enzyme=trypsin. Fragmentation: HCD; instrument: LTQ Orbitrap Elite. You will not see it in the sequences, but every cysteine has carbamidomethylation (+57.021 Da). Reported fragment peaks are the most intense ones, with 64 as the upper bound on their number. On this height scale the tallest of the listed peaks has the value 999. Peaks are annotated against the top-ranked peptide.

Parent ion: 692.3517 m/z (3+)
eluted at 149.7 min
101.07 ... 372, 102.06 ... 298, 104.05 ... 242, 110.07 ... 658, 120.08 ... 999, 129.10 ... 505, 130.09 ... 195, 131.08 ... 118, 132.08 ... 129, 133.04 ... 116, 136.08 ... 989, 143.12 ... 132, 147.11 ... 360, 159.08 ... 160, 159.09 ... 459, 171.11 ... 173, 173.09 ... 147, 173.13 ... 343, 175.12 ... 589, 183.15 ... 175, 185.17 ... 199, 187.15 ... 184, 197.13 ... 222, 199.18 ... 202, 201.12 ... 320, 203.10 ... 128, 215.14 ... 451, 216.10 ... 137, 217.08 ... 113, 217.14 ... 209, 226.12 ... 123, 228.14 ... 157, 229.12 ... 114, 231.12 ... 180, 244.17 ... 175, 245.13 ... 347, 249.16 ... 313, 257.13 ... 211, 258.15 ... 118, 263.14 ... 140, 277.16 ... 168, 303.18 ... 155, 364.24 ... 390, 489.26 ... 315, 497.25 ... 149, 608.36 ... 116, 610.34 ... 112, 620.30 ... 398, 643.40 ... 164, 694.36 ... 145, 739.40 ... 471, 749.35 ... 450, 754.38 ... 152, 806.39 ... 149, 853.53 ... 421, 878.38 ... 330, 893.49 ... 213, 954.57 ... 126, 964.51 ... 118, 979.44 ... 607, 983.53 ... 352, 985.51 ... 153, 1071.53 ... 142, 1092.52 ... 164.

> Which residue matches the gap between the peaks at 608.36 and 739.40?
The gap is 131.04, which matches methionine (M), residue mass 131.04.

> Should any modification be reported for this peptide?
No, none to report.

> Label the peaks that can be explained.
- y1, 175.12
- y2, 303.18
- y3, 489.26
- y3++, 245.13
- y4, 620.30
- y5, 749.35
- y6, 878.38
- y7, 979.44
- y8, 1092.52
- b3, 364.24
- b5, 608.36
- b6, 739.40
- b8, 983.53
- a2, 199.18
- internal IT-CO, 187.15
- internal IT-H2O, 197.13
- internal IT, 215.14
- imm(Q), 101.07
- imm(E), 102.06
- imm(M), 104.05
- imm(H), 110.07
- imm(F), 120.08
- imm(W), 159.09

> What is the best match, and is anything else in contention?
LIHPFMPFITEEMWQR (firm, 99%)

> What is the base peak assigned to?
At m/z 120.08 the ion is imm(F), which denotes the immonium ion of phenylalanine.

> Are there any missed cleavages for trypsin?
Zero.

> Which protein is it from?
valine--tRNA ligase (VAS1, A0A1D8PHR0), residues 913 to 928.